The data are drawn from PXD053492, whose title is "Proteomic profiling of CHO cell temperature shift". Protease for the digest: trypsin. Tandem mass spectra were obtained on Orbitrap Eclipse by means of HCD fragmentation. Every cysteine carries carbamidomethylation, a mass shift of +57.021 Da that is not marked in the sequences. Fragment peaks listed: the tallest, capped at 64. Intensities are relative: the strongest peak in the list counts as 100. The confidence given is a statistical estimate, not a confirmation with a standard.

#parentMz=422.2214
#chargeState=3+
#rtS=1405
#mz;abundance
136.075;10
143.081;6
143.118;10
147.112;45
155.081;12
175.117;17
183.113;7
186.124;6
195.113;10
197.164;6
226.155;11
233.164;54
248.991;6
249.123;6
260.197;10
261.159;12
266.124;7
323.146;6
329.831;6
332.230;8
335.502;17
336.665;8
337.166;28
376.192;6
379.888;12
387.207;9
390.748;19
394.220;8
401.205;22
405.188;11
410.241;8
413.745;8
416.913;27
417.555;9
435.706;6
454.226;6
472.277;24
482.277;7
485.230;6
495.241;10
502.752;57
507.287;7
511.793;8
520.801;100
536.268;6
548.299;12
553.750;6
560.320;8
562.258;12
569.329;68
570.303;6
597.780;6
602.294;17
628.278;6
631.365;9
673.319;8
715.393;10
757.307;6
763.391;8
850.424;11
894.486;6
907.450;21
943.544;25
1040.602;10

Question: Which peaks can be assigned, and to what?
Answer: 147.112 -> y1+ | 332.230 -> y3+ | 548.299 -> y5+ | 763.391 -> y7+ | 850.424 -> y8+ | 907.450 -> y9+ | 454.226 -> y9++ | 502.752 -> y10++ | 335.502 -> y10+++ | 261.159 -> b2+ | 233.164 -> a2+

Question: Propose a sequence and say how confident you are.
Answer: FLPGSSQSEGKK (very high)